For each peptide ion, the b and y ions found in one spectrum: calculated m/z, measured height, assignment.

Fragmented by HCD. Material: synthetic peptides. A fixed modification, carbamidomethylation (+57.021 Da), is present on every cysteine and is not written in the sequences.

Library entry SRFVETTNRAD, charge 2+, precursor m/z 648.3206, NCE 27
134.0448 2 y1
205.0819 8 y2
244.1404 22 b2
391.2088 5 b3
475.2259 4 y4
490.2773 8 b4
546.2833 86 b9++
576.2736 8 y5
581.8018 100 b10++
619.3198 41 b5
677.3213 47 y6
720.3675 7 b6
806.3639 19 y7
821.4152 6 b7
905.4323 15 y8
935.4581 4 b8
1052.5007 28 y9

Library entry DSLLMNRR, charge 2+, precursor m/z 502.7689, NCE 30
175.1190 21 y1
203.0663 7 b2
288.6554 2 y4++
316.1503 11 b3
345.1974 5 y5++
401.7394 6 y6++
429.2344 5 b4
445.2630 100 y3
560.2748 9 b5
576.3035 5 y4
689.3875 4 y5
830.4189 5 b7
889.5037 3 y7

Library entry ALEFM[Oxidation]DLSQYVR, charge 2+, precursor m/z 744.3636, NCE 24
175.1190 46 y1
185.1284 59 b2
274.1874 25 y2
314.1711 51 b3
437.2507 44 y3
461.2395 12 b4
565.3093 25 y4
587.7817 84 y9++
608.2748 12 b5
652.3413 100 y5
708.8450 13 y11++
723.3018 15 b6
765.4254 25 y6
836.3859 21 b7
880.4523 94 y7
1027.4877 89 y8
1174.5562 74 y9
1303.5988 43 y10
1313.6083 9 b11

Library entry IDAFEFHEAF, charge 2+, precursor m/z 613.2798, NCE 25
166.0863 26 y1
229.1183 100 b2
237.1234 6 y2
300.1554 43 b3
366.1660 1 y3
447.2238 6 b4
463.7058 4 y7++
495.2218 5 b8++
499.2243 6 y8++
503.2249 18 y4
530.7404 8 b9++
576.2664 5 b5
650.2933 28 y5
723.3348 2 b6
779.3359 47 y6
860.3937 3 b7
926.4043 48 y7
989.4363 8 b8
997.4414 99 y8
1060.4734 21 b9
1112.4684 83 y9

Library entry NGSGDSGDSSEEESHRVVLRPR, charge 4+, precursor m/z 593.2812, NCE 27
172.0717 15 b2
259.1037 6 b3
272.1717 1 y2
416.9143 1 y10+++
459.9285 3 y11+++
516.8305 3 y8++
531.9534 7 y13+++
560.3465 3 y9++
560.9641 18 y14+++
599.3064 11 y15+++
618.3135 37 y16+++
624.8678 3 y10++
647.3242 70 y17+++
685.6665 23 y18+++
689.3891 4 y11++
704.6736 100 y19+++
733.6843 54 y20+++
752.6915 23 y21+++
753.9104 3 y12++
797.4265 7 y13++
840.9424 8 y14++
898.4559 3 y15++
926.9667 7 y16++
970.4827 3 y17++